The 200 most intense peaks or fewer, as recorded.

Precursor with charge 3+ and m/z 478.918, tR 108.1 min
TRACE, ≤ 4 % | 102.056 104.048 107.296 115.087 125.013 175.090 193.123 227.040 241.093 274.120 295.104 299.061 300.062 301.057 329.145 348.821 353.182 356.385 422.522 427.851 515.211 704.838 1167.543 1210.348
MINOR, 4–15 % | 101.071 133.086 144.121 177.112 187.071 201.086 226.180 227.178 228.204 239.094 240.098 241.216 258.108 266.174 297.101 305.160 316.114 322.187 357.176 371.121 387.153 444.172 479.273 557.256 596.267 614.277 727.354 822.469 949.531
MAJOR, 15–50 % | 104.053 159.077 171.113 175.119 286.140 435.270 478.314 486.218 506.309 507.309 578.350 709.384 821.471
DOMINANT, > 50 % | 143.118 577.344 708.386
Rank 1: AVDAEQLMAALFR
Match probability: 0.99
Alternative assignments: none found
Modifications: none
Elemental formula: C63H103N17O19S
Theoretical neutral mass: 1433.7337 Da
Share of listed intensity explained: 81%
Protein: DNA topoisomerase 4 subunit A (parC, A1B539)
Protein positions: 322-334
Fragment matches: y1 (175.119) | y2 (322.187) | y3 (435.270) | y4 (506.309) | y5 (577.344) | y6 (708.386) | y7 (821.471) | y8 (949.531) | b2 (171.113) | b3 (286.140) | b4 (357.176) | b5 (486.218) | b6 (614.277) | b7 (727.354) | y2-NH3 (305.160) | b6-H2O (596.267) | a2 (143.118) | int(DA-CO) (159.077) | int(DA) (187.071) | int(AE) (201.086) | int(EQ-H2O) (240.098) | int(EQ) (258.108) | int(MAA) (274.120) | int(DAE) (316.114) | int(AEQ) (329.145) | int(DAEQ) (444.172) | imm(Q) (101.071) | imm(E) (102.056) | imm(M) (104.053) | a2 isotope (144.121) | y4 isotope (507.309) | y5 isotope (578.350) | y6 isotope (709.384) | y7 isotope (822.469)

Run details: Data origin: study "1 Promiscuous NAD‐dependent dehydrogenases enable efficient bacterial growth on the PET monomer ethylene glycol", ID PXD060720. The sample under study is from Paracoccus denitrificans SD1. Sample conditions: material: cells. The enzyme used for digestion was trypsin. Fragmentation: HCD; instrument: Orbitrap Exploris 480.